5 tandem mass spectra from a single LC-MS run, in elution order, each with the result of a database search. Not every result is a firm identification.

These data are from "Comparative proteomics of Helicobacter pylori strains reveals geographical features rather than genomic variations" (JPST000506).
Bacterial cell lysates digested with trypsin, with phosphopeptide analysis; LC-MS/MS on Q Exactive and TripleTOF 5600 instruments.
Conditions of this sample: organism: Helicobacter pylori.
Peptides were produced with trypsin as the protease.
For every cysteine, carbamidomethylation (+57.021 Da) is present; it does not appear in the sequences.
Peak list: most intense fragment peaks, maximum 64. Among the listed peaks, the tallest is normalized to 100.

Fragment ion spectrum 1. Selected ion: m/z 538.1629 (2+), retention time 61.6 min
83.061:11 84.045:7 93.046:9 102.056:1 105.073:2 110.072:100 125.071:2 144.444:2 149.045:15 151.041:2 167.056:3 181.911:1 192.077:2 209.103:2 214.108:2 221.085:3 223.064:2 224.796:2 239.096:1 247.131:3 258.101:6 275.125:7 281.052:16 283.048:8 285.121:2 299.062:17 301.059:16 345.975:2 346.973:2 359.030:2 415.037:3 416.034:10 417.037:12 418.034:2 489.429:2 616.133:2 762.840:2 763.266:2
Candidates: no reliable match

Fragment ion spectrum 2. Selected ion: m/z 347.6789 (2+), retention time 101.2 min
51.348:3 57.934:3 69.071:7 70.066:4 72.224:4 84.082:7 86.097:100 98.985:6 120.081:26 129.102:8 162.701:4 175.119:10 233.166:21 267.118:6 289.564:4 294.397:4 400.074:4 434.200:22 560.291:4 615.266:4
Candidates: none found

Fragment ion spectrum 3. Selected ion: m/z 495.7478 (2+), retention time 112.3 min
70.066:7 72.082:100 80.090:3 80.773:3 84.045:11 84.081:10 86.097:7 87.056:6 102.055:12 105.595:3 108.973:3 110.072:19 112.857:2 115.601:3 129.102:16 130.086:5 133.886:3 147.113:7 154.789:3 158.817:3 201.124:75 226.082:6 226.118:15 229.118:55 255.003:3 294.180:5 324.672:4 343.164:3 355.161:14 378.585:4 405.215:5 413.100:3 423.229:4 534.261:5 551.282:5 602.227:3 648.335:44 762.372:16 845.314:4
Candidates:
#1 VENPQEFK (good)
Molecular formula: C44H67N11O15; Bond coverage: 6 of 7
Fragment matches:
70.066 7 imm(P)
72.082 100 imm(V)
80.090 3 none
80.773 3 none
84.045 11 imm(E-H2O)
84.081 10 imm(K-NH3)
86.097 7 none
87.056 6 imm(N)
102.055 12 imm(E)
105.595 3 none
108.973 3 none
110.072 19 none
112.857 2 none
115.601 3 none
129.102 16 y1-H2O
130.086 5 y1-NH3
133.886 3 none
147.113 7 y1
154.789 3 none
158.817 3 none
201.124 75 a2
226.082 6 none
226.118 15 internal-PQ
229.118 55 b2
255.003 3 none
294.180 5 y2
324.672 4 y5 2+
343.164 3 b3
355.161 14 internal-PQE
378.585 4 none
405.215 5 y3-H2O
413.100 3 none
423.229 4 y3
534.261 5 y4-NH3
551.282 5 y4
602.227 3 none
648.335 44 y5
762.372 16 y6
845.314 4 none

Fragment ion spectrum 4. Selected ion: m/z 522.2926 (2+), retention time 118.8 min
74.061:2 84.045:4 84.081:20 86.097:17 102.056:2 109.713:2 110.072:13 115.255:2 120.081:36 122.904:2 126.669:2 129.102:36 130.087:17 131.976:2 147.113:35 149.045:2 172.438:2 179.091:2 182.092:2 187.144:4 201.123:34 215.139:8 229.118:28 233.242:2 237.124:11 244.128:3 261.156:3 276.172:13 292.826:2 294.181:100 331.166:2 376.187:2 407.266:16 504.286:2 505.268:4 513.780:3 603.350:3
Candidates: unassigned

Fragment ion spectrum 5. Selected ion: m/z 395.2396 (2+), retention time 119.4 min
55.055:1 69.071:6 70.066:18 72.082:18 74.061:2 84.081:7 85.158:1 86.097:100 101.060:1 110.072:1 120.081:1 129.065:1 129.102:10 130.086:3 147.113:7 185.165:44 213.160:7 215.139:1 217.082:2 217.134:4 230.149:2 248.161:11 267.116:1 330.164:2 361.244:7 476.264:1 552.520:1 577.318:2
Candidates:
#1 LVTDLTK (fair)
Fragment matches:
55.055 1 none
69.071 6 none
70.066 18 none
72.082 18 imm(V)
74.061 2 imm(T)
84.081 7 imm(K-NH3)
85.158 1 none
86.097 100 imm(L/I)
101.060 1 none
110.072 1 none
120.081 1 none
129.065 1 none
129.102 10 y1-H2O
130.086 3 y1-NH3
147.113 7 y1
185.165 44 a2
213.160 7 b2
215.139 1 internal-LT
217.082 2 internal-TD
217.134 4 none
230.149 2 y2-H2O
248.161 11 y2
267.116 1 none
330.164 2 internal-TDL
361.244 7 y3
476.264 1 none
552.520 1 none
577.318 2 y5